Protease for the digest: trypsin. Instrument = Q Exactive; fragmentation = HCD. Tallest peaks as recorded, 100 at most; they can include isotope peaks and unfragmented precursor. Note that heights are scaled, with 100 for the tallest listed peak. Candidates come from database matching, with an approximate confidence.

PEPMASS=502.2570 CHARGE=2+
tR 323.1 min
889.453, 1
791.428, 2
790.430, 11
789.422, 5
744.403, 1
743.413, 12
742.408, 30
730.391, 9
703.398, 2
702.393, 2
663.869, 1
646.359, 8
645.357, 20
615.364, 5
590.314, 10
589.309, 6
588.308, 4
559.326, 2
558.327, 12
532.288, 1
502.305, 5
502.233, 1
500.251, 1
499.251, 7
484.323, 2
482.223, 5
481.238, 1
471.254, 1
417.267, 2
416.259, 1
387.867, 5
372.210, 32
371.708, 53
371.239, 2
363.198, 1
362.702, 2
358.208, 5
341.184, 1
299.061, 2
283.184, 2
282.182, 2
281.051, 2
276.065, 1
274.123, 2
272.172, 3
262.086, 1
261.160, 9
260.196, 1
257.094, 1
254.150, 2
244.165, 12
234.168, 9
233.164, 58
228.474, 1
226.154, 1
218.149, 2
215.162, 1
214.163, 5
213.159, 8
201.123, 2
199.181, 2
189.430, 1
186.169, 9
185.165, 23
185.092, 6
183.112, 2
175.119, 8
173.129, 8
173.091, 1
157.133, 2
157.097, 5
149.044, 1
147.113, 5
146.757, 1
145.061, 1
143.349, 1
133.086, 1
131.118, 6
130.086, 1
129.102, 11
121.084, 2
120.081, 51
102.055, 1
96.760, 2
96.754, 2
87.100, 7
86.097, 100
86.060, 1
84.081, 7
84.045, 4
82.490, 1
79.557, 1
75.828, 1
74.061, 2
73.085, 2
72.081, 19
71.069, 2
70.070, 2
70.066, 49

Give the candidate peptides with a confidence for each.
LC(cam)DMIVPR
Reliability: confident

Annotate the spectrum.
175.119 y1, 272.172 y2, 371.239 y3, 484.323 y4, 615.364 y5, 730.391 y6, 274.123 b2, 70.066 imm(P), 72.081 imm(V), 86.097 imm(L/I), 71.069 imm(P)+i, 73.085 imm(V)+i, 87.100 imm(L/I)+i

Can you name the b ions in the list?
b2.